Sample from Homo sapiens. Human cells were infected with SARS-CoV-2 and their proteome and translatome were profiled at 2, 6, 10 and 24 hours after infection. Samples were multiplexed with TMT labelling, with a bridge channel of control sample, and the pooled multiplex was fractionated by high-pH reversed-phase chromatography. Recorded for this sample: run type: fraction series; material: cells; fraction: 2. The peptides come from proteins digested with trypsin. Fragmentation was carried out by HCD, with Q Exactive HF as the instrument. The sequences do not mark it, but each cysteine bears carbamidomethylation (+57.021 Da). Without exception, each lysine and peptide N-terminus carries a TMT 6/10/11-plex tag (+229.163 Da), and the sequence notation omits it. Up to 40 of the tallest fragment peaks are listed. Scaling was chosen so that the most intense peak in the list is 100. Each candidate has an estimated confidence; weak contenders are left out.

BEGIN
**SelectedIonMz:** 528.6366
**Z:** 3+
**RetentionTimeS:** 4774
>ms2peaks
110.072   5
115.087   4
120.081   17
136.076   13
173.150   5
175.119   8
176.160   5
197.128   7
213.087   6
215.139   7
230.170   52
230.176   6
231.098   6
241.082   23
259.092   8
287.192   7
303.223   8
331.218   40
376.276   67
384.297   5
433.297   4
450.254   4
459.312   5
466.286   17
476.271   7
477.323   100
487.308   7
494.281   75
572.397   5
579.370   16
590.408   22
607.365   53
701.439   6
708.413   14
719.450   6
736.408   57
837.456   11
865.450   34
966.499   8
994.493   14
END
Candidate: TYLEEELTK
Probability: 0.99
Chemical formula: C66[13C]8H120N12[15N]2O23
Calculated monoisotopic mass: 1582.8860 Da
Matched intensity: 90%
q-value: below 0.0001
Neutral mass: 1582.888 Da
Residues whose order the peaks leave open: none
Peak identities:
- immonium Y, 136.08
- int(LT-H2O), 197.13
- int(LT), 215.14
- whole tag, 230.17
- int(EE-CO), 231.10
- int(EE-H2O), 241.08
- int(EE), 259.09
- y3-NH3++, 287.19
- a1, 303.22
- b1, 331.22
- y1, 376.28
- y2-H2O, 459.31
- a2, 466.29
- b2-H2O, 476.27
- y2, 477.32
- b2, 494.28
- y3-H2O, 572.40
- a3, 579.37
- y3, 590.41
- b3, 607.37
- y4-H2O, 701.44
- a4, 708.41
- y4, 719.45
- b4, 736.41
- a5, 837.46
- b5, 865.45
- a6, 966.50
- b6, 994.49